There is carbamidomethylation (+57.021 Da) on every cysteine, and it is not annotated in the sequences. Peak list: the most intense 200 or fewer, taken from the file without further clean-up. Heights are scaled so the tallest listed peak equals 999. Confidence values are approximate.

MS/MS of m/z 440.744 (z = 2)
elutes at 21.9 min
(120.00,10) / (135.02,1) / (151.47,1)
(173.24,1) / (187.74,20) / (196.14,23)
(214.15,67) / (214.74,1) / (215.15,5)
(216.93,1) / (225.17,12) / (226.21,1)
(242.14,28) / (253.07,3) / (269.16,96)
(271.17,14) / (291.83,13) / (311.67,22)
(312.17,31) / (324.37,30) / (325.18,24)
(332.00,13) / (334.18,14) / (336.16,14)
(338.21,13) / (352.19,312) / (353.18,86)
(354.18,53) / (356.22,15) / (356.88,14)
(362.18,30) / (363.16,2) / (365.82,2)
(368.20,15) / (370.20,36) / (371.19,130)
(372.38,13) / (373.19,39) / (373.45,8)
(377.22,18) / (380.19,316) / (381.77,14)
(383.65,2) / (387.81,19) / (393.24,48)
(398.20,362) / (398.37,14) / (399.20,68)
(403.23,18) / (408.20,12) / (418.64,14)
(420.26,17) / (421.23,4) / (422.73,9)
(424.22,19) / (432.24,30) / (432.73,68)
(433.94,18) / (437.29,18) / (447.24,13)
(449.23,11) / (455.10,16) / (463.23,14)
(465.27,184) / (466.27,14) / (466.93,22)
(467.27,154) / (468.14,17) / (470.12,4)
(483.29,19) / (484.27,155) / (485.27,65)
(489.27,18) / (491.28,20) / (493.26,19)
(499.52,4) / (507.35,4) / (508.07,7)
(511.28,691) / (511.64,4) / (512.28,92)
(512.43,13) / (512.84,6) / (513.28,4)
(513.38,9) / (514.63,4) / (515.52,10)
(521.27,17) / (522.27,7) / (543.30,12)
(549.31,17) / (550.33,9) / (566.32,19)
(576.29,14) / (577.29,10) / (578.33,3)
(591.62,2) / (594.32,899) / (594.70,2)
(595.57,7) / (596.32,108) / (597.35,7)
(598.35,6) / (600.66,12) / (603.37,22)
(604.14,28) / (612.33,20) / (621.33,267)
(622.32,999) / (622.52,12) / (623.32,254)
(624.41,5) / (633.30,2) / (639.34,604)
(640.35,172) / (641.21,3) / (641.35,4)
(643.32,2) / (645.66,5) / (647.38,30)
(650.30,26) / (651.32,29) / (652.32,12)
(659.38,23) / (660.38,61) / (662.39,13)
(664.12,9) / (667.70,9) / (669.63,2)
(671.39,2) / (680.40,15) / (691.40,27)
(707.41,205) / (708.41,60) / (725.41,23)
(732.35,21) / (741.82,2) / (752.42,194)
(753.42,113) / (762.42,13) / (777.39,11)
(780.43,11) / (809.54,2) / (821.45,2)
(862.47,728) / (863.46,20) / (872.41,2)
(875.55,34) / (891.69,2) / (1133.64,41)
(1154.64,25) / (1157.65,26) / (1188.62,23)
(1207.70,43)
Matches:
  QLQIEIH (prob. 99%)
Chemical formula: C39H65N11O12
Intensity explained: 68%
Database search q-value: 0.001
Organism: Periconia digitata
Neutral mass: 879.473 Da
Cleavage: one end was not made by the enzyme
Annotation: y5-NH3 = 622.32, b5-H2O = 594.32, y4 = 511.28, y5 = 639.34, y3 = 398.20, y3-H2O = 380.19, b3-H2O = 352.19, y5-H2O = 621.33, y5-NH3 13C = 623.32, b6-H2O = 707.41, y6 = 752.42, b4-H2O = 465.27, y5 13C = 640.35, internal LQIE = 484.27, y6 13C = 753.42, y2 = 269.16, y4 13C = 512.28, b3-NH3 = 353.18, y3 13C = 399.20, a2 = 214.15, b6-H2O 13C = 708.41, b3 = 370.20, b6 = 725.41, b5 = 612.33, b4 = 483.29, internal IEI = 356.22, y6-NH3++ = 368.20, b4-NH3 = 466.27, a2 13C = 215.15, y5 13C2 = 641.35

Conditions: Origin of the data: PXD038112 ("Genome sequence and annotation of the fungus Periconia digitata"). Organism(s): Periconia digitata. Recorded for this sample: strain: Y3 (CNCM I-4278); material: mycelium. The protein sample was treated with trypsin for digestion. Data were collected on timsTOF Pro.